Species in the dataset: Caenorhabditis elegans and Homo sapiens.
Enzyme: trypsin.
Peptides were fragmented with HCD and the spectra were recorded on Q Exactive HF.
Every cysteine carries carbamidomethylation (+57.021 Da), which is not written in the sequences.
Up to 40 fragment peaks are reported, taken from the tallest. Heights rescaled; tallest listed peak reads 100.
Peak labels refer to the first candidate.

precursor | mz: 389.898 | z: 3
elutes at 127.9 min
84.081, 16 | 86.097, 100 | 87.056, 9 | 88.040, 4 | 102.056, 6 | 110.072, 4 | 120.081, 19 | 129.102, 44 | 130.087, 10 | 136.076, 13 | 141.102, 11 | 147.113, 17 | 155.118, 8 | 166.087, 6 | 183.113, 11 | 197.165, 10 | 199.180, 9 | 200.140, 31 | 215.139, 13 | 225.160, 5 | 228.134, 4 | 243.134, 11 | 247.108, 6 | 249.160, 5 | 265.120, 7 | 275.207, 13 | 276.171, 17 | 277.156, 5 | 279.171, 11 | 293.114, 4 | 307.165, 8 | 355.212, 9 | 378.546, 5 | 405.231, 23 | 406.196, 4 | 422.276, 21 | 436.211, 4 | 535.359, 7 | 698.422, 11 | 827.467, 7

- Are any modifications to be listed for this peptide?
  No, none.

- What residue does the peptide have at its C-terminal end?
  Lysine, written K.

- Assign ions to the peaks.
  84.081 → Imm-K-NH3
86.097 → Imm-L/I
87.056 → a1
102.056 → Imm-E
120.081 → Imm-F
129.102 → y1-H2O
130.087 → y1-NH3
136.076 → Imm-Y
147.113 → y1
200.140 → a2
215.139 → int IE-CO
228.134 → b2
243.134 → int IE
249.160 → int YI-CO
265.120 → int EY-CO
275.207 → y2
276.171 → int FK
277.156 → int YI
293.114 → int EY
405.231 → y6-H2O++
406.196 → int IEY
422.276 → y3
535.359 → y4
698.422 → y5
827.467 → y6

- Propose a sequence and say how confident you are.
  NLIEYIFKK
Estimated confidence: secure, 99%

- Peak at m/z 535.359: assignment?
  Assignment for m/z 535.359: y4, i.e. the last 4 residues (IFKK), charge 1+.